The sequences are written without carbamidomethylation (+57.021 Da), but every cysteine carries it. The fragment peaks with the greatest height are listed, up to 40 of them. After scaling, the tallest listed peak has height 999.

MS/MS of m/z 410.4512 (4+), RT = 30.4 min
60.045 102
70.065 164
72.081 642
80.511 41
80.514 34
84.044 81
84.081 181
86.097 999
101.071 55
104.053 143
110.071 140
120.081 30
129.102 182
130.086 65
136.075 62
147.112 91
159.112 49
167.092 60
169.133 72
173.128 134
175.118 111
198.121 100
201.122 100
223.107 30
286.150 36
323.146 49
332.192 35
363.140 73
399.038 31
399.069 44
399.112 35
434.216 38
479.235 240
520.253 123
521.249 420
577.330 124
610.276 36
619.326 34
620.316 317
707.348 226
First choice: SYHPAENLDASHGIK, 0.60
Interpreted peaks:
mz,ion
60.05,a1
70.07,imm. P
84.04,imm. E-H2O
84.08,imm. K-NH3
86.10,imm. L/I
110.07,imm. H
129.10,y1-H2O
130.09,y1-NH3
136.08,imm. Y
147.11,y1
159.11,y3++
223.11,a2

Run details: Source species: Schistosoma mansoni. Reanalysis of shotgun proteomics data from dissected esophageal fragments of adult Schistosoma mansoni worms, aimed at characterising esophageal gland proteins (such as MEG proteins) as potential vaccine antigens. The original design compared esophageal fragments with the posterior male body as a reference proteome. Sample details: material: esophageal fragment of adult worm; time: adult, 45 days after mouse infection. The proteins had been digested by trypsin. For these measurements the instrument was Q Exactive HF.